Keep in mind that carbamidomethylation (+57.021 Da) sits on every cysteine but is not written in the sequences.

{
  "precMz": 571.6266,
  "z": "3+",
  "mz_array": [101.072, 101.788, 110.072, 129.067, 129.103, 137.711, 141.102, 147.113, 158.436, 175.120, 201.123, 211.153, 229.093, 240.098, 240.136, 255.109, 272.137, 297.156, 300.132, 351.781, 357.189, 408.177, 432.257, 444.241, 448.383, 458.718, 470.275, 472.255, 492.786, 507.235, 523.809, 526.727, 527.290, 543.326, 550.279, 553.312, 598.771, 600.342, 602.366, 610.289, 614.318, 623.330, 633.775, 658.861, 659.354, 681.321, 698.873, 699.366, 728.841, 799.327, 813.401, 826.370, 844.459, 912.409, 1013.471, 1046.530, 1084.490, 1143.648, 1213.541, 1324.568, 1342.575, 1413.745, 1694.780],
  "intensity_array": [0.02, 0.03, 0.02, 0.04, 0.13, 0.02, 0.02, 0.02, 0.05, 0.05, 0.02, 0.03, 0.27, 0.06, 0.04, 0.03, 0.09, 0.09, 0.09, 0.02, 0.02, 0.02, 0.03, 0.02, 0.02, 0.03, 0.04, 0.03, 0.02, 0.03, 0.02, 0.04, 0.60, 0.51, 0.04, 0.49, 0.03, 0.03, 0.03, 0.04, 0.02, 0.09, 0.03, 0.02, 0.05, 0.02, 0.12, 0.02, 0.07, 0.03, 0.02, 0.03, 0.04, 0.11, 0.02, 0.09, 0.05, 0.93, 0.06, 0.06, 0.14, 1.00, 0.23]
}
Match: GGNAPAAKSDNGASNLLR
Probability: 90%
Molecular formula: C69H117N25O26
Calculated mass: 1711.8602 Da
Precursor mass error: -1.3 ppm
Bond coverage: 8 of 17
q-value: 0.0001
From protein: Protein HflK (hflK, P0ABC8)
Position in protein: 361-378
Taxon: Escherichia coli
Fragment matches: 1413.745: y14+, 229.093: b3+, 698.873: y14-NH3++, 272.137: a4+, 1046.530: y10+, 300.132: b4+, 623.330: y12++, 175.120: y1+, 844.459: y8+, 240.136: internal APA, 602.366: y5+, 614.318: y12-H2O++, 658.861: y13++

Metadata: Source species: Escherichia coli. Conditions of this sample: strain: chi1488 (minicell-producing); material: minicells (cell poles); extract: anti-GFP pull-down of MS2-GFP-bound RNA, on-bead tryptic digest. The digest was prepared with trypsin. Recorded on Q Exactive Plus. Peaks come from MaxQuant's processed lists, in which most multiply charged fragments are given as 1+.